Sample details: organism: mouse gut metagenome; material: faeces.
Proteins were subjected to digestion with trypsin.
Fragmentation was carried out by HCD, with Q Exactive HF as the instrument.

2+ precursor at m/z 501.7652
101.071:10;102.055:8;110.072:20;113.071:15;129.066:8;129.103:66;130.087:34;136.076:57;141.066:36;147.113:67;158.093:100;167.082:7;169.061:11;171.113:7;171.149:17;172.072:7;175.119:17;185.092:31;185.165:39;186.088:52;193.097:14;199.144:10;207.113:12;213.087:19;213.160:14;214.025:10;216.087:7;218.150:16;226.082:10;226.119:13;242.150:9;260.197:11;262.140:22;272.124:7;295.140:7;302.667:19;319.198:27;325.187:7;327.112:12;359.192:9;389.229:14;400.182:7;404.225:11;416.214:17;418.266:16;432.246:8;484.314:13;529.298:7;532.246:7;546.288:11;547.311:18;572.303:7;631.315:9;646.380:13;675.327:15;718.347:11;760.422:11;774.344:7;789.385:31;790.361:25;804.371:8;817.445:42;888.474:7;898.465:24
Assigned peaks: {"y1": 147.113, "y2": 218.150, "y3": 319.198, "y4": 418.266, "y5": 547.311, "y6": 646.380, "y7": 760.422, "y8": 817.445, "y9": 888.474, "b2": 186.088, "y1-H2O": 129.103, "y1-NH3": 130.087, "y5-H2O": 529.298, "b2-NH3": 169.061, "b3-NH3": 226.082, "a2": 158.093, "int GNVE": 400.182, "imm E": 102.055}
Suggested sequence: NAGNVEVTAK
Conf.: 99%
Modifications: none; Mass error: +1.7 ppm; Intensity explained: 43%; Bonds covered: 9 of 9; Residues whose order the peaks leave open: none